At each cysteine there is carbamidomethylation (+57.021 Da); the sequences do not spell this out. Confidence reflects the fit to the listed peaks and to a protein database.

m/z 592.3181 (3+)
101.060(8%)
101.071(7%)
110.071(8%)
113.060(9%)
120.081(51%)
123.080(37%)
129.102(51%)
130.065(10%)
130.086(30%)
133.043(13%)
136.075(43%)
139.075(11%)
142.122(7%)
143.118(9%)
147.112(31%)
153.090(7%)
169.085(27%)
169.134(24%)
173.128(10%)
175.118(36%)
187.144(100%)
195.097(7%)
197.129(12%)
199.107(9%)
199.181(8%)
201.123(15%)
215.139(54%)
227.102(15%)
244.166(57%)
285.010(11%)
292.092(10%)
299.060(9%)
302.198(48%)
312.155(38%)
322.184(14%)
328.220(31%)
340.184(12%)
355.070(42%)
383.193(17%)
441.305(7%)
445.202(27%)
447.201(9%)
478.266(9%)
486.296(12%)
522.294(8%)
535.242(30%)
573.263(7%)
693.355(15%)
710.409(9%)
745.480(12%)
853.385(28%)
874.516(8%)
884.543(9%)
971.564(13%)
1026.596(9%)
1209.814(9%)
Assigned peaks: 101.071 [Imm-Q], 120.081 [Imm-F], 129.102 [y1-H2O], 130.086 [y1-NH3], 133.043 [Imm-C(cam)], 147.112 [y1], 187.144 [a2], 197.129 [b2-H2O], 215.139 [b2], 244.166 [y2], 312.155 [int. PVD], 328.220 [b3], 383.193 [int. PVDA], 441.305 [b4], 478.266 [y4], 693.355 [y6], 853.385 [y7]
Best match: TIILPVDAVCSQSFPK
P(correct): 99%
Other contenders: -
PTMs: only the fixed ones
Elemental formula: C80H131N19O24S
Calculated monoisotopic mass: 1773.9335 Da
Error: -0.6 ppm
Bond coverage: 8 of 15
Protein: Phosphoglycerate kinase (PTTT1_LOCUS21198, A0A8J9S5R0)
Protein positions: 291-306
Neutral mass: 1773.932 Da

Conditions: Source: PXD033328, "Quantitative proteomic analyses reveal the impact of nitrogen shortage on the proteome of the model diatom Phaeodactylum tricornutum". Origin (species): Phaeodactylum tricornutum. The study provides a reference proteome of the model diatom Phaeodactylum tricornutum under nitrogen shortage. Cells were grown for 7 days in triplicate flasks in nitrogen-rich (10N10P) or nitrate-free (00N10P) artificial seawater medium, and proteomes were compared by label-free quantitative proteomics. 20 µg protein stacked in NuPAGE gel, in-gel trypsin digestion, tip-based strong cation exchange into 4 fractions, C18 desalting; nanoLC (Reprosil C18, 140 min gradient) on Q Exactive HF, data-dependent MS/MS. Sample conditions: strain: Pt1 CCMP2561; material: cells; time: 7 days. Proteins were proteolysed with trypsin. Instrument: Q Exactive HF, HCD.